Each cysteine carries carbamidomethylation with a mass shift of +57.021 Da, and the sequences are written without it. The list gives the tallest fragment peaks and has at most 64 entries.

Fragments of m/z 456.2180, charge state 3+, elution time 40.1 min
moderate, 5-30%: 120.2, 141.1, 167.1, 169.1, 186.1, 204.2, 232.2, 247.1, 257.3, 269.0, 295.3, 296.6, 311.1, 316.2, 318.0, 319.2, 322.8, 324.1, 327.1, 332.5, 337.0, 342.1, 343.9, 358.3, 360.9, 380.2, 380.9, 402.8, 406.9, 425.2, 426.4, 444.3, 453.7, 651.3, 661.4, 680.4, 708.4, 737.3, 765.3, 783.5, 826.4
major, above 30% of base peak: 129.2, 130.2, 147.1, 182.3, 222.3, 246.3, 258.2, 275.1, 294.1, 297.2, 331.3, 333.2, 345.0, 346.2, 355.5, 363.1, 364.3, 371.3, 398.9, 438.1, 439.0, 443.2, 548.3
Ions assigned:
| m/z | ion |
|---|---|
| 120.2 | immonium F |
| 147.1 | y(1) |
| 182.3 | b(3)-H3PO4(2+) |
| 246.3 | b(4)-H3PO4(2+) |
| 275.1 | y(2) |
| 294.1 | b(2) |
| 296.6 | b(5)-H3PO4(2+) |
| 346.2 | y(3) |
| 363.1 | b(3)-H3PO4 |
| 380.2 | b(6)-H2O(2+) |
| 443.2 | y(4) |
| 444.3 | y(4)+i |
| 453.7 | y(8)(2+) or b(7)-H2O(2+) |
Assignment: RHS[Phospho]QTSFPAQK
Assignment confidence: 45%
Could also be: RHSQT[Phospho]SFPAQK (confidence 40%); RHSQTS[Phospho]FPAQK (confidence 10%)
These differ only in where the modification sits.
Protein: CBK1 kinase activator protein MOB2 (MOB2, P43563)

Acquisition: The sample was obtained from Saccharomyces cerevisiae. Protein digestion was performed with trypsin. These spectra were measured on Orbitrap Fusion Lumos. Fragment tolerance: 0.5 m/z.